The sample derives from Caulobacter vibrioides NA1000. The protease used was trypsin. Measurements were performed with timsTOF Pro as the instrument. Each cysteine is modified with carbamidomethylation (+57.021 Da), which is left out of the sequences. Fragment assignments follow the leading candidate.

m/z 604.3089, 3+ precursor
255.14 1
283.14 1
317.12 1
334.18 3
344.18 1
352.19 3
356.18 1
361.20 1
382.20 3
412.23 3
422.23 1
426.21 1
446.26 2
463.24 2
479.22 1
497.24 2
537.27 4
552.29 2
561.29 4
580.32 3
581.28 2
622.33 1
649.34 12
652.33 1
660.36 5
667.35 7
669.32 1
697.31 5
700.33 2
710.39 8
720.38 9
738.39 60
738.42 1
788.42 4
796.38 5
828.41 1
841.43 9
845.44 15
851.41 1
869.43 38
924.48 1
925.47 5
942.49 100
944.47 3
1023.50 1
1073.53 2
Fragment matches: b5²⁺ (255.14) | internal PGQ (283.14) | b7²⁺ (334.18) | b4 (412.23) | b9-H2O²⁺ (426.21) | y4 (446.26) | y9-NH3²⁺ (463.24) | y10²⁺ (537.27) | y5 (561.29) | b6 (580.32) | b7-H2O (649.34) | y6 (660.36) | b7 (667.35) | a8 (710.39) | b8-H2O (720.38) | b8 (738.39) | y7 (788.42) | y8-NH3 (828.41) | a9 (841.43) | y8 (845.44) | b9-H2O (851.41) | b9 (869.43) | y9-H2O (924.48) | y9-NH3 (925.47) | y9 (942.49) | b11 (1023.50) | y10 (1073.53)
Rank 1: RPGTPASAMPGQVDEAVK
How sure: high
Other candidates: none
PTMs: none
Chemical formula: C76H127N23O26S
Monoisotopic mass: 1809.9043 Da
Cleavages seen: 11 of 17
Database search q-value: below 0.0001
Stretches of unproven order: R1-T4, E15-K18